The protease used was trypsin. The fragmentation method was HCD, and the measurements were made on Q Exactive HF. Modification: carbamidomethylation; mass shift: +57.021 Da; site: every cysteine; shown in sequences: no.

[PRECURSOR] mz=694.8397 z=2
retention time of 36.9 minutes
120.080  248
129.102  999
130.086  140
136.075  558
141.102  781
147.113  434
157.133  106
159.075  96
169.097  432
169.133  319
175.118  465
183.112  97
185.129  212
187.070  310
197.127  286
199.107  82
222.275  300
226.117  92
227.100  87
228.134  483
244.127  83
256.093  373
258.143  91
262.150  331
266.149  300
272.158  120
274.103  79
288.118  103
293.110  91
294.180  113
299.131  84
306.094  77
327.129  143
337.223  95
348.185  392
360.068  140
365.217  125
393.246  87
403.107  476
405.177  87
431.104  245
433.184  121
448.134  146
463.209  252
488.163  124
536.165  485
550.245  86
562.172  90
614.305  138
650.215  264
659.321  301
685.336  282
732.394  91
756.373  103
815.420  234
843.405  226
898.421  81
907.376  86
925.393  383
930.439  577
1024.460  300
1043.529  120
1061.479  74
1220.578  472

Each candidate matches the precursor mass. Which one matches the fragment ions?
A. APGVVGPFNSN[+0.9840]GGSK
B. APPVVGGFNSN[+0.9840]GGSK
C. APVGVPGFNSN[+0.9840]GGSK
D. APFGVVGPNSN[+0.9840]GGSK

Chosen: B (APPVVGGFNSN[+0.9840]GGSK).

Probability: 0.99
Labelled peaks: 147.113 y1 | 348.185 y4 | 463.209 y5 | 550.245 y6 | 925.393 y10 | 1024.460 y11 | 1220.578 y13 | 659.321 y14^2 | 169.097 b2 | 266.149 b3 | 365.217 b4 | 129.102 y1-H2O | 130.086 y1-NH3 | 907.376 y10-H2O | 141.102 a2 | 337.223 a4 | 294.180 int. PPV | 393.246 int. PPVV | 120.080 immonium F